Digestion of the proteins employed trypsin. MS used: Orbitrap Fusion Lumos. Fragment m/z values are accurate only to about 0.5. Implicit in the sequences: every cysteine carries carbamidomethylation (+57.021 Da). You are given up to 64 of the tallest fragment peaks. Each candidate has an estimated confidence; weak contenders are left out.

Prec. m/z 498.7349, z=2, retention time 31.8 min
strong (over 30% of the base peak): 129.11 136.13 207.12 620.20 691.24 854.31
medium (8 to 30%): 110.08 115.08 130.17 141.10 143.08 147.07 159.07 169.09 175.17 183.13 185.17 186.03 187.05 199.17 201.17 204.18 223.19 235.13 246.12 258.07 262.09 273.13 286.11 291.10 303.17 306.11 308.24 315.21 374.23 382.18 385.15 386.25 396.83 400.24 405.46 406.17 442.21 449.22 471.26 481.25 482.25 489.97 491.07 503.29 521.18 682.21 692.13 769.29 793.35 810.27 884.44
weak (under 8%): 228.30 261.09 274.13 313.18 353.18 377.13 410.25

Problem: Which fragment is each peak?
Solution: 115.08 = a2, 129.11 = y1-H2O, 136.13 = immonium Y, 143.08 = b2, 147.07 = y1, 186.03 = y2-H2O, 187.05 = y2-NH3, 204.18 = y2, 261.09 = y5++, 273.13 = y3-H2O, 291.10 = y3, 306.11 = b3, 377.13 = b4, 406.17 = y4, 489.97 = prec-H2O++, 521.18 = y5, 620.20 = y6, 691.24 = y7, 692.13 = y7 M+1, 793.35 = b8, 854.31 = y8

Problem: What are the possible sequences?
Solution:
#1 AAYAVDDSGK (confidence 99%)

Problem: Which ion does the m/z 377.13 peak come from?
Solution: Assignment for m/z 377.13: b4, i.e. the first 4 residues (AAYA), charge 1+.

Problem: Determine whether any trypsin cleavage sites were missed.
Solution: Missed sites: 0.

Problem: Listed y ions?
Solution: y1, y2, y3, y4, y5, y6, y7 and y8.

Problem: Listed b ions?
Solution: b2, b3, b4 and b8.